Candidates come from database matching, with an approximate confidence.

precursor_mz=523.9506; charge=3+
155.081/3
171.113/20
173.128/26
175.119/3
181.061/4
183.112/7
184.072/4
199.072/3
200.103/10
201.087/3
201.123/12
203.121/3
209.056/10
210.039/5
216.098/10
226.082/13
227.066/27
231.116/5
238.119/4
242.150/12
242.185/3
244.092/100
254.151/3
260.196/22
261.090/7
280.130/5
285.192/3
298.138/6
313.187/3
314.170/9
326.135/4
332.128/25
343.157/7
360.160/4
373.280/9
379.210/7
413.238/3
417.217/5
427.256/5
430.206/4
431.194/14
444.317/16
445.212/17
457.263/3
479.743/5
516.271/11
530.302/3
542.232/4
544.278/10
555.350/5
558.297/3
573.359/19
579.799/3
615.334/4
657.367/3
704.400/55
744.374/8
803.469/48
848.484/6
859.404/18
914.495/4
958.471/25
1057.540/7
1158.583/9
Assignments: 175.119 is y(1) +R; 379.210 is y(3) +GF; 516.271 is y(4) +H; 615.334 is y(5) +V; 744.374 is y(6) +E; 859.404 is y(7) +D; 430.206 is y(7)²⁺; 958.471 is y(8) +V; 479.743 is y(8)²⁺; 1057.540 is y(9) +V; 1158.583 is y(10) +T; 579.799 is y(10)²⁺; 171.113 is b(2) +LG; 242.150 is b(3) +A; 313.187 is b(4) +A; 285.192 is a(4)
Top candidate: LGAAVTVVDEVHGFR
Reliability: secure, 99%
Formula: C70H112N20O21 | Theoretical neutral mass: 1568.8311 Da | Error: -0.7 ppm | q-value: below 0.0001 | Protein: Dyp-type peroxidase (Rmet_5572, Q1LBP5) | Protein positions: 125-139 | Observed mass: 1568.830 Da | Order not fixed by the main ion series: L1-G2, G13-F14
Probable co-eluting peptide: DQVMEALLK, charge 2, m/z 523.78; its peaks: 244.092 is b(2); 260.196 is y(2); 373.280 is y(3); 444.317 is y(4); 573.359 is y(5); 704.400 is y(6); 803.469 is y(7)

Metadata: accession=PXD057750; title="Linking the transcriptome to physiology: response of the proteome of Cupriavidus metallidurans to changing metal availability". In terms of species, the sample is from Cupriavidus metallidurans CH34. Conditions of this sample: medium: Tris-buffered mineral salt medium with sodium gluconate. Enzyme used for proteolysis: trypsin. Data were collected with HCD fragmentation on Orbitrap Exploris 480.